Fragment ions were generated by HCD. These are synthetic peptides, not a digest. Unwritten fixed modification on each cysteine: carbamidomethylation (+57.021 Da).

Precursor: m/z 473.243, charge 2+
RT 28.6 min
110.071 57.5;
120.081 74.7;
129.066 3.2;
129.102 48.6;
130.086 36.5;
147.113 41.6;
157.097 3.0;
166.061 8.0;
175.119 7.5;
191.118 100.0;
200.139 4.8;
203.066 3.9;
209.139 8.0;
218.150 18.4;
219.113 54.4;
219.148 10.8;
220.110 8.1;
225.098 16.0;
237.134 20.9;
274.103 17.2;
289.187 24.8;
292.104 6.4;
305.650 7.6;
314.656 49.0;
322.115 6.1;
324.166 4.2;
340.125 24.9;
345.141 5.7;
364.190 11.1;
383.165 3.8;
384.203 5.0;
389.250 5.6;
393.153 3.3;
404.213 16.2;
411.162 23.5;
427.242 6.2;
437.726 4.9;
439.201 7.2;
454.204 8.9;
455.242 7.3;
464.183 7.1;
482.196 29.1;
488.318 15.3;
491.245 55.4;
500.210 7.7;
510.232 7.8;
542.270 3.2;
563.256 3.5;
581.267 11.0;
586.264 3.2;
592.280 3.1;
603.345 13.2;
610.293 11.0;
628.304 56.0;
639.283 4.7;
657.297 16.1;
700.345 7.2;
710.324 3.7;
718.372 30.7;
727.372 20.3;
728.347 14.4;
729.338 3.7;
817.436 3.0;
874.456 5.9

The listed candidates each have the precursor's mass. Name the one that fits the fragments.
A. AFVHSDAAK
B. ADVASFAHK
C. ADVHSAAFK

A, AFVHSDAAK.

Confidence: 99%
Fragment ions: 147.113 (y1); 218.150 (y2); 289.187 (y3); 404.213 (y4); 491.245 (y5); 628.304 (y6); 314.656 (y6(2+)); 727.372 (y7); 364.190 (y7(2+)); 437.726 (y8(2+)); 219.113 (b2); 455.242 (b4); 542.270 (b5); 657.297 (b6); 129.102 (y1-H2O); 130.086 (y1-NH3); 200.139 (y2-H2O); 610.293 (y6-H2O); 305.650 (y6-H2O(2+)); 639.283 (b6-H2O); 710.324 (b7-H2O); 191.118 (a2); 427.242 (a4); 203.066 (SD internal); 209.139 (VH-CO internal); 225.098 (HS internal); 237.134 (VH internal); 274.103 (SDA internal); 322.115 (HSD-H2O internal); 324.166 (VHS internal); 340.125 (HSD internal); 345.141 (SDAA internal); 384.203 (FVH internal); 411.162 (HSDA internal); 110.071 (Imm-H); 120.081 (Imm-F)